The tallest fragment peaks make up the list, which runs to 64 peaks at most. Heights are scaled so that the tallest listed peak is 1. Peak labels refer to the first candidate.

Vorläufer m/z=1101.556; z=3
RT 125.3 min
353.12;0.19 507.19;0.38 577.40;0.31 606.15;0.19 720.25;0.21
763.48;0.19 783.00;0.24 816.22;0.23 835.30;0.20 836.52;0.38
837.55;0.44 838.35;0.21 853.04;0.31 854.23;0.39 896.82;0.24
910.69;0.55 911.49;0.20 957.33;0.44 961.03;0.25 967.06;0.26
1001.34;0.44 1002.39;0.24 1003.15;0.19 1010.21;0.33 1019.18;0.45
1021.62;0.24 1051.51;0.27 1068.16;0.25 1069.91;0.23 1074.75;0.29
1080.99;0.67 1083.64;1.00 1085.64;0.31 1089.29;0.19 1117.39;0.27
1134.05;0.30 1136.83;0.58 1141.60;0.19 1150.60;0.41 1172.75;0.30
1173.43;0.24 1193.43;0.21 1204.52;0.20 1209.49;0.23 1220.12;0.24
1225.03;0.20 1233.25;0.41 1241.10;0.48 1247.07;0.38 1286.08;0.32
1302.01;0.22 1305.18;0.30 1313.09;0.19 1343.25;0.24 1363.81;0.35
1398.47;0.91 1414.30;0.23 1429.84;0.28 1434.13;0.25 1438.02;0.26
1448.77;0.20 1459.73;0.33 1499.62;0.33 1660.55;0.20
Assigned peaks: [(577.40, "y5"), (1172.75, "y10"), (1068.16, "y18(2+)"), (606.15, "b3"), (1001.34, "b16(2+)"), (1363.81, "b22(2+)"), (1414.30, "b23(2+)"), (1085.64, "b18-H2O(2+)"), (1448.77, "b24-H2O(2+)")]
Shortlist:
#1 [+304.2071]-TLSSSTQ[+0.9840]ASIEIDSLYEGIDFYTSITR - low
#2 [+304.2071]-TLSSSTQASIEIDSLYEGIDFYTSITR via the M+1 peak - very low
Measured neutral mass: 3301.646 Da

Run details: Organism of origin: Mus musculus. Conditions of this sample: strain: E14 embryonic stem cells, DPY30-mAID; material: cells; extract: immunoprecipitate; mixed conditions: vehicle (DMSO) 0 h and auxin 8 h; anti-RNA polymerase II and IgG control pull-downs. Digest: trypsin. Fragmentation: CID; instrument: Orbitrap Fusion Lumos. Fragment tolerance: 0.5 m/z.